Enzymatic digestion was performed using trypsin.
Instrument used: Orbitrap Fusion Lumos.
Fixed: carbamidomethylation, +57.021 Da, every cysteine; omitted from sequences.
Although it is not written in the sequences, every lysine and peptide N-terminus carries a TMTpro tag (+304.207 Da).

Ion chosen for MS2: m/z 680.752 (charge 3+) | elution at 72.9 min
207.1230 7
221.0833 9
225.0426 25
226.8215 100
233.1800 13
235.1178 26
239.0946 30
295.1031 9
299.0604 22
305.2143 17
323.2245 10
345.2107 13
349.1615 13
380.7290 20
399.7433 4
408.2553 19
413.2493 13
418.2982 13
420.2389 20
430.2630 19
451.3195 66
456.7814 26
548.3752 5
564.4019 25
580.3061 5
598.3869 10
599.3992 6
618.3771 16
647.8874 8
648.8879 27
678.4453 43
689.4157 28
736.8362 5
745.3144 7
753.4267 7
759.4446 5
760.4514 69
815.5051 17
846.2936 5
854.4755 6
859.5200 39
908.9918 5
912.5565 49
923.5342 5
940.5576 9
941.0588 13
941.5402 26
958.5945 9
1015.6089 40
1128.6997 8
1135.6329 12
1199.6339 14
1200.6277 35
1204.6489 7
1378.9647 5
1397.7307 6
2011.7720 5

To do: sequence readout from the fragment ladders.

Taking the precursor at m/z 680.752 with its charge of 3+, we get a neutral mass of 2039.234 Da.

The y series is read from the C-terminus and starts from water plus a proton (19.018):
y1 451.3195: +432.3017 = K(+304.21)
y2 564.4019: +113.0824 = L/I
y3 678.4453: +114.0434 = N
y4 815.5051: +137.0598 = H
y5 912.5565: +97.0514 = P
From the last y ion to the whole peptide (MH+): 1127.68 = an unresolved gap

b series, reading in from the N-terminus, initial value a proton (1.007):
b1 418.2982: +417.2909 = L/I with the terminal +304.21
b3 618.3771: +200.0789 = a mass that would fit A + E
b4 689.4157: +71.0386 = A
b5 760.4514: +71.0357 = A
b6 859.5200: +99.0686 = V
b7 958.5945: +99.0745 = V
b8 1015.6089: +57.0144 = G
b9 1128.6997: +113.0908 = L/I

So far the sequence reads L<gap 200.0789>AAVVGLPHNLK, with masses in place of the unread parts. L is written for L/I.

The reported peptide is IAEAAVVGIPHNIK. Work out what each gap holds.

Gap 200.0789 -> AE (200.080)
The peptide's calculated mass is 2039.239 Da.

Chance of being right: 0.99
Matched peaks:
207.1230 → internal-PH-CO
235.1178 → internal-PH
305.2143 → whole tag
349.1615 → internal-PHN
399.7433 → y4-NH3^2+
408.2553 → y4^2+
418.2982 → b1
451.3195 → y1
456.7814 → y5^2+
564.4019 → y2
618.3771 → b3
678.4453 → y3
689.4157 → b4
760.4514 → b5
815.5051 → y4
859.5200 → b6
912.5565 → y5
958.5945 → b7
1015.6089 → b8
1128.6997 → b9